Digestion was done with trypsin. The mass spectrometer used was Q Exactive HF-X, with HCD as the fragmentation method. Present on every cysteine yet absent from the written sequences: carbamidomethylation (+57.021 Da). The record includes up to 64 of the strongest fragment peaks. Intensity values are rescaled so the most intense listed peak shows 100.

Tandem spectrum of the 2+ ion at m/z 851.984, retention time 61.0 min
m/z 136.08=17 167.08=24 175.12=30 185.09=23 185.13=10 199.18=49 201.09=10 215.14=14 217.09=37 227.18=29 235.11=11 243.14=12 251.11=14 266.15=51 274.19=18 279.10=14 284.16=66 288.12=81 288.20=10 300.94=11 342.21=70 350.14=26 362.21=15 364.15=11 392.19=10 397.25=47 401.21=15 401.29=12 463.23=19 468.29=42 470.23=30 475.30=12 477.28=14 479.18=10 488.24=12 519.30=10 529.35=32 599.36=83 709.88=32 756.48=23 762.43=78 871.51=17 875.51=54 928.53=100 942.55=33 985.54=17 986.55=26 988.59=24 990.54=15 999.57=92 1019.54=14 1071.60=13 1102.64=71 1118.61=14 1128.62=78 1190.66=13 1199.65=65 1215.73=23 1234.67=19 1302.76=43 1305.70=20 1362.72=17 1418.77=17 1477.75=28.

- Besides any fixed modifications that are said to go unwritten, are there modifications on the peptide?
  No, nothing to report.

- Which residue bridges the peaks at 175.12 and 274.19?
  They sit 99.07 apart, and that matches valine (V) (residue mass 99.07).

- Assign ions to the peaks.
  136.08: immonium Y, 175.12: y1, 217.09: b2, 274.19: y2, 288.12: b3, 401.21: b4, 470.23: b5-18, 488.24: b5, 599.36: y5, 762.43: y6, 875.51: y7, 988.59: y8, 1102.64: y9, 1215.73: y10, 1302.76: y11

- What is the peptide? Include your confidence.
  1. SEALSINLLYPVEVR (firm)
Probably co-isolated: LLDYAEAGDNIGALLR, charge 2, m/z 852.46; its peaks: 227.18: b2, 342.21: b3, 401.29: y3, 529.35: y5, 756.48: y7, 871.51: y8, 928.53: y9, 999.57: y10, 1128.62: y11, 1199.65: y12, 1362.72: y13, 1477.75: y14